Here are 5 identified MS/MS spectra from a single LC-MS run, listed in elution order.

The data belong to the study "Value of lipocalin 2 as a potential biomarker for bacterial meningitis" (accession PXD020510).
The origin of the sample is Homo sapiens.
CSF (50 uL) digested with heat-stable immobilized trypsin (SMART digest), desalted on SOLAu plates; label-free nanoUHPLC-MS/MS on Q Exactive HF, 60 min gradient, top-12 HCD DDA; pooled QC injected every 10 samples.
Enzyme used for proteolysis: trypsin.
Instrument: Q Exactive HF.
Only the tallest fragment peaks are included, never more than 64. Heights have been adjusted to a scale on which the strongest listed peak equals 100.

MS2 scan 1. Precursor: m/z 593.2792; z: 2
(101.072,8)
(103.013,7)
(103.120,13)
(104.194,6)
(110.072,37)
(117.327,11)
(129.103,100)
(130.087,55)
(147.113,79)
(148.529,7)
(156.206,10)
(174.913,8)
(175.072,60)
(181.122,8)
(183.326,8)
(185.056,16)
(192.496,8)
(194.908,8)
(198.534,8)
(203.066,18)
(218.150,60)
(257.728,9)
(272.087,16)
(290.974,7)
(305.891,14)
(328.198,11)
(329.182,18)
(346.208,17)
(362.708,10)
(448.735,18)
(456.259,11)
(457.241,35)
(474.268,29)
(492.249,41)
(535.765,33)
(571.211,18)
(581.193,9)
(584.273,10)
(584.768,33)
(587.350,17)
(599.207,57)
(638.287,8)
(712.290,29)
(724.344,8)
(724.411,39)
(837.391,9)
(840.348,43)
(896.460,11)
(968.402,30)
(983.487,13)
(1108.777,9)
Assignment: DSSGDHIQQAK - 0.99
Cleavages seen: 9 of 10
Neutral mass: 1184.544 Da
Stretches of unproven order: G4-D5
Assignments:
101.072	imm(Q)
110.072	imm(H)
129.103	y_1-18
130.087	y_1-17
147.113	y_1
175.072	a_2
185.056	b_2-18
203.066	b_2
218.150	y_2
272.087	b_3-18
328.198	y_3-18
329.182	y_3-17
346.208	y_3
362.708	y_6(2+)
448.735	y_8(2+)
456.259	y_4-18
457.241	y_4-17
474.268	y_4
492.249	y_9(2+)
535.765	y_10(2+)
571.211	a_6
581.193	b_6-18
584.273	parent-18(2+)
584.768	parent-17(2+)
587.350	y_5
599.207	b_6
712.290	b_7
724.411	y_6
840.348	b_8
896.460	y_8
968.402	b_9
983.487	y_9

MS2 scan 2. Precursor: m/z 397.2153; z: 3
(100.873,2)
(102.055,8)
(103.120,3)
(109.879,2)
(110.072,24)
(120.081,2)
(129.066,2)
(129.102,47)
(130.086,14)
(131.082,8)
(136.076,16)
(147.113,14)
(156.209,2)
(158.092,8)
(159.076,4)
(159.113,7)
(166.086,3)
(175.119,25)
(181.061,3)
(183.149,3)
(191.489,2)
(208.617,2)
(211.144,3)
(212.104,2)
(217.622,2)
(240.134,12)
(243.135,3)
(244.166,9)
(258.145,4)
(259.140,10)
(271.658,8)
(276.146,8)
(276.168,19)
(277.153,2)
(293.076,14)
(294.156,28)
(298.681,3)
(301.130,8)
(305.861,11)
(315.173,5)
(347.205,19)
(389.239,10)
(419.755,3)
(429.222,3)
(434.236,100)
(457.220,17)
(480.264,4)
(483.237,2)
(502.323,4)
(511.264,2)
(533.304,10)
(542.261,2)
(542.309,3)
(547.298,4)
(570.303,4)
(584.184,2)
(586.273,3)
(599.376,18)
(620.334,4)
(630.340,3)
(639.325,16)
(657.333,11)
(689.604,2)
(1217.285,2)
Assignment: GVHYISVSATR - 0.99
Cleavages seen: 8 of 10
Neutral mass: 1188.624 Da
Stretches of unproven order: G1-H3
Assignments:
110.072	imm(H)
129.102	a_2
131.082	internal SA-28
136.076	imm(Y)
158.092	y_1-17
159.076	internal SA
175.119	y_1
208.617	y_4-18(2+)
217.622	y_4(2+)
240.134	internal VSA-18
258.145	internal VSA
259.140	y_2-17
276.146	b_3-18
276.168	y_2
277.153	internal YI
294.156	b_3
301.130	internal HY
347.205	y_3
429.222	a_4
434.236	y_4
457.220	b_4
533.304	y_5
542.309	a_5
570.303	b_5
620.334	y_6
639.325	b_6-18
657.333	b_6

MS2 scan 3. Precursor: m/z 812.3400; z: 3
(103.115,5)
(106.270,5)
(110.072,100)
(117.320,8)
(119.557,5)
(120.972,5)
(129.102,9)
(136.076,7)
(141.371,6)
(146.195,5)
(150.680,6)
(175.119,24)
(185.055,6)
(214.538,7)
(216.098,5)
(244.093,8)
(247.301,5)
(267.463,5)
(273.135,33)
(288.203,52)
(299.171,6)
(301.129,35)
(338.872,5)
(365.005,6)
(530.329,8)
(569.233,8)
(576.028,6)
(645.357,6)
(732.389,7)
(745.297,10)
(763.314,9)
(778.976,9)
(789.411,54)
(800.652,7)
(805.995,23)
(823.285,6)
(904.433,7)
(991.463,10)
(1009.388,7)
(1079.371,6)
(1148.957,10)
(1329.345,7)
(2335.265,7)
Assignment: HYCNHNEDAGVTCSDGSDLELR - 0.90
Neutral mass: 2433.998 Da
Assignments:
110.072	imm(H)
136.076	imm(Y)
175.119	y_1
216.098	internal NE-28
244.093	internal NE
273.135	a_2
288.203	y_2
301.129	b_2
530.329	y_4
645.357	y_5
732.389	y_6
789.411	y_7
904.433	y_8
991.463	y_9

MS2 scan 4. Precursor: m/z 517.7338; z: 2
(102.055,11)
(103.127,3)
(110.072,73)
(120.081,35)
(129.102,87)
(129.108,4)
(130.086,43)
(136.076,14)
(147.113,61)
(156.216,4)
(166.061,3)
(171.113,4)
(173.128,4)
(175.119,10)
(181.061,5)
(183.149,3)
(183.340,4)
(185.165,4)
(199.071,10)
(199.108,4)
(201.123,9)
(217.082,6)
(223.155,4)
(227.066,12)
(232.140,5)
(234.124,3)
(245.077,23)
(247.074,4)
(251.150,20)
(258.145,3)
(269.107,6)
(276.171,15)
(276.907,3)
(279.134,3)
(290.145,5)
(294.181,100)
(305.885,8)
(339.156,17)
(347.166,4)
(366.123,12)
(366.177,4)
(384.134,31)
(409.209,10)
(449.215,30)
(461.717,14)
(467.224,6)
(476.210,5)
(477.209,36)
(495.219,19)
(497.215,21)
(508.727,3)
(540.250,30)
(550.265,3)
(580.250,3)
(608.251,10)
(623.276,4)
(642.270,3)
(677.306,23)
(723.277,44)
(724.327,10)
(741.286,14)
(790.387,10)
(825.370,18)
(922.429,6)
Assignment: EDLHMDFK - 0.99
Cleavages seen: 6 of 7
Neutral mass: 1033.453 Da
Stretches of unproven order: E1-D2
Assignments:
102.055	a_1
110.072	imm(H)
120.081	imm(F)
129.102	y_1-18
130.086	y_1-17
147.113	y_1
217.082	a_2
223.155	internal LH-28
227.066	b_2-18
245.077	b_2
247.074	internal MD
251.150	internal LH
269.107	internal HM
276.171	y_2-18
294.181	y_2
339.156	y_5(2+)
366.177	internal DLH
384.134	internal HMD
409.209	y_3
467.224	a_4
477.209	b_4-18
495.219	b_4
497.215	internal DLHM
508.727	parent-18(2+)
540.250	y_4
608.251	b_5-18
677.306	y_5
723.277	b_6-18
741.286	b_6
790.387	y_6

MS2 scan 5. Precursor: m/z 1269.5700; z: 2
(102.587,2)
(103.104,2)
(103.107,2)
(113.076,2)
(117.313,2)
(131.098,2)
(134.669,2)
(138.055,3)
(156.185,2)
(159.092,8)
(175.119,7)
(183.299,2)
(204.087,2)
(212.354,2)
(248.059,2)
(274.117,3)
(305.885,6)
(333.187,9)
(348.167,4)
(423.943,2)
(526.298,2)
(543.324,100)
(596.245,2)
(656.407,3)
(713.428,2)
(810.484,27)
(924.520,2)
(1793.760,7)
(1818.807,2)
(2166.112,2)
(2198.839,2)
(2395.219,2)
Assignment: WSGQTAICDNGAGYCSNPGIPIGTR - 0.90
Neutral mass: 2537.125 Da
Assignments:
159.092	imm(W)
175.119	y_1
274.117	b_2
333.187	y_3
526.298	y_5-17
543.324	y_5
656.407	y_6
713.428	y_7
810.484	y_8
924.520	y_9